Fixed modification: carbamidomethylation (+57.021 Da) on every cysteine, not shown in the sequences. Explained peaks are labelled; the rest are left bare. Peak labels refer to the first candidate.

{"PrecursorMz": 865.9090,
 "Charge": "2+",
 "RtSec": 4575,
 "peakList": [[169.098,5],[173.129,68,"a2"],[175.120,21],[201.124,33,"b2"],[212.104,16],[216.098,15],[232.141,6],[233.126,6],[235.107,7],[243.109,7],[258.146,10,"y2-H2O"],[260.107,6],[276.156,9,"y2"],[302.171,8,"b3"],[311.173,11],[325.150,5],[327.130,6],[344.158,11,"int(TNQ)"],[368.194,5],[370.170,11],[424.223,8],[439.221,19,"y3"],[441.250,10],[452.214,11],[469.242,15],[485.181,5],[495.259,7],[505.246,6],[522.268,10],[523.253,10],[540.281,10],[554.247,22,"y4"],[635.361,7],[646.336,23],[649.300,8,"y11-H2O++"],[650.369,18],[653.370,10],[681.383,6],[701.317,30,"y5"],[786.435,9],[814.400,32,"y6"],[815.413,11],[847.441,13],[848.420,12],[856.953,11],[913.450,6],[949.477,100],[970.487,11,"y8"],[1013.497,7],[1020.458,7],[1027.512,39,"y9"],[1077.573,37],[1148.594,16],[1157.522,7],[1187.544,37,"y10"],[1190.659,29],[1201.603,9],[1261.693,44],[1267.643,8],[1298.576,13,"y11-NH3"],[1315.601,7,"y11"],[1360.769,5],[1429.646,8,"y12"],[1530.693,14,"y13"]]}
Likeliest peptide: TVTNQCGGVLFDYEK, 99%
Modifications: only the fixed ones
Molecular formula: C75H115N19O26S
Error: +3.1 ppm
Share of listed intensity explained: 38%
Protein match: Cubilin (A0A8R2R269)
Position in protein: 2863-2877
Neutral mass: 1729.803 Da
Residues the ladder does not order: T1-V2, G8-V9, E14-K15
Looks chimeric with: TGPNVALKPSDFTINR, charge 2, m/z 865.47; its peaks: y1 175.120, b4 370.170, b5 469.242, b6 540.281, y8 949.477, y9 1077.573, y10 1190.659, y11 1261.693, y12 1360.769

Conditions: The origin of the sample is Bombyx mori. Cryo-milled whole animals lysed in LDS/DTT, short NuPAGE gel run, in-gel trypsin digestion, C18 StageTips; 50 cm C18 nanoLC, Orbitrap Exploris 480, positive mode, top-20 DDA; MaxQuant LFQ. Recorded for this sample: material: whole animal; time: pupa, day 3 post-pupation; stage: pupa. The protein sample was treated with trypsin for digestion. Instrument = Orbitrap Exploris 480; fragmentation = HCD.